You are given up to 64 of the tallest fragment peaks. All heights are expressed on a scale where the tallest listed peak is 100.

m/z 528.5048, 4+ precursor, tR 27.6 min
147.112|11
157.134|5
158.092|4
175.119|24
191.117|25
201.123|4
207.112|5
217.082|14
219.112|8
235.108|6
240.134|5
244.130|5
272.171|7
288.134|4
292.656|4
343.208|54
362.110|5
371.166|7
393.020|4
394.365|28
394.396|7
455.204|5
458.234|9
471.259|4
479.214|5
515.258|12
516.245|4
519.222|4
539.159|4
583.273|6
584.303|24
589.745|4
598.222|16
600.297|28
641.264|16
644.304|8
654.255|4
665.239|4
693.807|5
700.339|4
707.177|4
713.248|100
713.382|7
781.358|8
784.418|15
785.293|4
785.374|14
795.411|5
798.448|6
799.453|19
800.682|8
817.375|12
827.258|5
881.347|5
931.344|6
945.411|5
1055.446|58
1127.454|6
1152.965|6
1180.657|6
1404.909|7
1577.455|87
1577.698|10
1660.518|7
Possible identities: {"DKVQELALSGSDSHESGSHK": "high, 90%"}
PTMs: none; Molecular formula: C86H139N27O35; Precursor mass error: -1.2 ppm; Explained intensity: 14%; Bond coverage: 10 of 19; Protein: Putative thioredoxin-like protein (G4VMK4); Organism: Schistosoma mansoni; Neutral mass: 2109.990 Da; Residues whose order the peaks leave open: D1-K2, V3-Q4, L8-S9, G10-S13, S16-H19
Peaks accounted for:
147.112|11 [y1]
157.134|5 [?]
158.092|4 [?]
175.119|24 [?]
191.117|25 [?]
201.123|4 [?]
207.112|5 [?]
217.082|14 [?]
219.112|8 [?]
235.108|6 [?]
240.134|5 [?]
244.130|5 [b2]
272.171|7 [?]
288.134|4 [?]
292.656|4 [?]
343.208|54 [?]
362.110|5 [?]
371.166|7 [?]
393.020|4 [?]
394.365|28 [?]
394.396|7 [?]
455.204|5 [?]
458.234|9 [?]
471.259|4 [b4]
479.214|5 [?]
515.258|12 [y5]
516.245|4 [?]
519.222|4 [?]
539.159|4 [?]
583.273|6 [b5-NH3]
584.303|24 [?]
589.745|4 [?]
598.222|16 [?]
600.297|28 [b5]
641.264|16 [?]
644.304|8 [y6]
654.255|4 [?]
665.239|4 [?]
693.807|5 [?]
700.339|4 [?]
707.177|4 [?]
713.248|100 [?]
713.382|7 [b6]
781.358|8 [y7]
784.418|15 [b7]
785.293|4 [?]
785.374|14 [?]
795.411|5 [?]
798.448|6 [?]
799.453|19 [?]
800.682|8 [?]
817.375|12 [?]
827.258|5 [?]
881.347|5 [?]
931.344|6 [?]
945.411|5 [?]
1055.446|58 [?]
1127.454|6 [y11]
1152.965|6 [?]
1180.657|6 [?]
1404.909|7 [?]
1577.455|87 [?]
1577.698|10 [?]
1660.518|7 [?]

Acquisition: The sample comes from Schistosoma mansoni. The sample: material: esophageal fragment of adult worm; time: adult, 45 days after mouse infection. For digestion, trypsin was used. Recorded on Q Exactive HF.